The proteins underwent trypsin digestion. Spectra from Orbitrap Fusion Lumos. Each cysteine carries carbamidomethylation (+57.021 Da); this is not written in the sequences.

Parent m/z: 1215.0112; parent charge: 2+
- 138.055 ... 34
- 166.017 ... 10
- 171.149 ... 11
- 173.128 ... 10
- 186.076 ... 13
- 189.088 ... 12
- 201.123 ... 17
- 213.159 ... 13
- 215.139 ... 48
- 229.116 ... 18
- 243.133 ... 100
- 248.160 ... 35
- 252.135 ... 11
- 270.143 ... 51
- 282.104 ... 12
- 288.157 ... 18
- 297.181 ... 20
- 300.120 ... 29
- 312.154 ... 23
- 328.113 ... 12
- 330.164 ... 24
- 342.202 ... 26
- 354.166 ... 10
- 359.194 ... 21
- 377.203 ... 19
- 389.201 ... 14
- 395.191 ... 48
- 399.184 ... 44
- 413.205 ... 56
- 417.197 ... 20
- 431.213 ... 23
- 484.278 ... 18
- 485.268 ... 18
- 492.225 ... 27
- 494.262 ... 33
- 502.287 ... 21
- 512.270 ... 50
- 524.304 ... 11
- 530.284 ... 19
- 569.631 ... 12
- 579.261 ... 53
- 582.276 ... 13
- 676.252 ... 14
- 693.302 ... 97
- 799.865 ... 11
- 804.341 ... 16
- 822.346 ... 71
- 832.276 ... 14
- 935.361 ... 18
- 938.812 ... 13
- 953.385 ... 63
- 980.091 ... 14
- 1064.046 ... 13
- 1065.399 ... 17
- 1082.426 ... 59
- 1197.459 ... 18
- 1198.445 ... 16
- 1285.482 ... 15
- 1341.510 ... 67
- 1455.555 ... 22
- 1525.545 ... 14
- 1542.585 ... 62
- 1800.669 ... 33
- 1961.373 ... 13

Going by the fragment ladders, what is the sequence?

The precursor is at m/z 1215.0112, its charge is 2+, and its neutral mass is 2428.008 Da.

For the y series, read from the C-terminus and start from water plus a proton (19.018):
y2 248.160: +229.142 = a mass that would fit K + T
y3 377.203: +129.043 = E
y4 492.225: +115.022 = D
y5 579.261: +87.036 = S
y6 693.302: +114.041 = N
y7 822.346: +129.044 = E
y8 953.385: +131.039 = M
y9 1082.426: +129.041 = E
y10 1197.459: +115.033 = D
y12 1341.510: +144.051 = a mass that would fit G + S
y13 1455.555: +114.045 = N
y14 1542.585: +87.030 = S
y16 1800.669: +258.084 = possibly E + E
Subtracting the last y ion from MH+: 628.35 = an unresolved gap

Series: b; read from: N-terminus; start: a proton (1.007):
b2 243.133: +242.126 = a mass that would fit E + L/I, or K + N
b3 330.164: +87.031 = S
b4 431.213: +101.049 = T
b5 530.284: +99.071 = V

b 530.284 plus y 1800.669 differs from the neutral mass plus two protons by 99.07 = V

These steps get as far as (242.126 Da)STVV(258.084 Da)SN(144.051 Da)DEMENSDE(229.142 Da), leaving the gaps open.

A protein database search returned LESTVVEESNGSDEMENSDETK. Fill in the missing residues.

242.126 = LE (calculated 242.127)
258.084 = EE (calculated 258.085)
144.051 = GS (calculated 144.053)
229.142 = TK (calculated 229.143)
The whole peptide comes to 2428.007 Da, against 2428.008 measured.

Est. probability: 99%
Annotation:
- internal-TV-CO, 173.128
- internal-ST, 189.088
- internal-TV, 201.123
- a2, 215.139
- internal-VE, 229.116
- b2, 243.133
- y2, 248.160
- internal-STV-H2O, 270.143
- internal-STV, 288.157
- b3-H2O, 312.154
- b3, 330.164
- y3-H2O, 359.194
- y3, 377.203
- b4-H2O, 413.205
- internal-ESTV, 417.197
- b4, 431.213
- y4, 492.225
- a5, 502.287
- b5-H2O, 512.270
- b5, 530.284
- y5, 579.261
- y6, 693.302
- y7-H2O, 804.341
- y7, 822.346
- y8, 953.385
- y9-NH3, 1065.399
- y9, 1082.426
- y10, 1197.459
- y12, 1341.510
- y13, 1455.555
- y14-NH3, 1525.545
- y14, 1542.585
- y16, 1800.669